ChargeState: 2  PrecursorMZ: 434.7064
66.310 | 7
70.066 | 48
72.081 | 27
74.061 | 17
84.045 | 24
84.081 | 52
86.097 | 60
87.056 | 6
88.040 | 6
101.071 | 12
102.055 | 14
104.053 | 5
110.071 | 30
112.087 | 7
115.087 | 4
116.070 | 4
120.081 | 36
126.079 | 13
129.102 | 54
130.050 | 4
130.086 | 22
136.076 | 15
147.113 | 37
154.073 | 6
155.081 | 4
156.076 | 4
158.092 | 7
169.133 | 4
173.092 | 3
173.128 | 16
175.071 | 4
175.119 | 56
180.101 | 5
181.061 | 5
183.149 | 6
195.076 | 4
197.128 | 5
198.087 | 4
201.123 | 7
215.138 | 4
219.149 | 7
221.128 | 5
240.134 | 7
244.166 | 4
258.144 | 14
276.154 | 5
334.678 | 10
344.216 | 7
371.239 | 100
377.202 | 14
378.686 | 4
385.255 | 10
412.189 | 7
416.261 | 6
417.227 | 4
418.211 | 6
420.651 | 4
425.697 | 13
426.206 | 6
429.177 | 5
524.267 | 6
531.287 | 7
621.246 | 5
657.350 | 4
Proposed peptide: QDTFTEK
Confidence in the match: very likely, 95%
Mods: none; Calculated mass: 867.3974 Da; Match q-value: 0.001; Organism: Mus musculus; Residues the ladder does not order: Q1-T3
Matched peaks: 74.061 -> imm T, 84.045 -> imm E-H2O, 84.081 -> imm K-NH3, 88.040 -> imm D, 101.071 -> a1, 102.055 -> imm E, 120.081 -> imm F, 129.102 -> y1-H2O, 130.086 -> y1-NH3, 147.113 -> y1, 258.144 -> y2-H2O, 276.154 -> y2, 377.202 -> y3, 425.697 -> precursor-H2O++, 524.267 -> y4

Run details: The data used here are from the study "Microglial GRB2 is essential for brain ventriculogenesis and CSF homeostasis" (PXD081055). The biological source of the sample is Mus musculus. Sample conditions: material: whole brain; genotype: wild type (Grb2 fl/fl control). Digestion was done with trypsin. The spectra come from Q Exactive Plus, and fragmentation was by HCD.